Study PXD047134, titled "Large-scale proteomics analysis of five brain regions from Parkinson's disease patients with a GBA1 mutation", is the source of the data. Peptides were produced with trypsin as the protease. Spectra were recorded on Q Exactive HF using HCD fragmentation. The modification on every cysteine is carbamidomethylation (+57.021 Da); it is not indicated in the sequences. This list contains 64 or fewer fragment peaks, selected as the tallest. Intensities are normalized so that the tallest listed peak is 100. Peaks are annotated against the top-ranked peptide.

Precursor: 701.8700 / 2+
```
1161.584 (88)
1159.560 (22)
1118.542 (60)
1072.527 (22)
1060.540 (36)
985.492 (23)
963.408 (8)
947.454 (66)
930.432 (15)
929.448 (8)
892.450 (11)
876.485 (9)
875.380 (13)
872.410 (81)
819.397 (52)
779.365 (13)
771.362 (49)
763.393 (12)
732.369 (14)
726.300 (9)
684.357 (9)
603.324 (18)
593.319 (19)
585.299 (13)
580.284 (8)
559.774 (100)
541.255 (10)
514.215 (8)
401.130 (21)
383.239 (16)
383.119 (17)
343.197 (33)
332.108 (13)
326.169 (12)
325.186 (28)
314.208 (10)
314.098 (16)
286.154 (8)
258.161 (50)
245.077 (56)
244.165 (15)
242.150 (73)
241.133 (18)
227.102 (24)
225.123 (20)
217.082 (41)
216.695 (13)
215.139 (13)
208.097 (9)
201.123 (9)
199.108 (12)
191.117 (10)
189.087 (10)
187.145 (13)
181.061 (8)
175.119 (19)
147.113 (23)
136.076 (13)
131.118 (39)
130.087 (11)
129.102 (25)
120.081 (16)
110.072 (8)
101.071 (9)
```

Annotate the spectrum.
101.071  immonium Q
175.119  y1
225.123  b2-NH3
242.150  b2
325.186  b3-H2O
326.169  b3-NH3
343.197  b3
603.324  y5
732.369  y6
819.397  y7
929.448  y8-H2O
930.432  y8-NH3
947.454  y8
1060.540  y9
1161.584  y10

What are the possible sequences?
LQTLQSENSNLR (prob. 0.99)
Likely also present: WVPEITHHCPK/2 at m/z 702.35, with y1 147.113, y2 244.165, b2 286.154, y4 541.255, y6 779.365, y7 892.450, y9 1118.542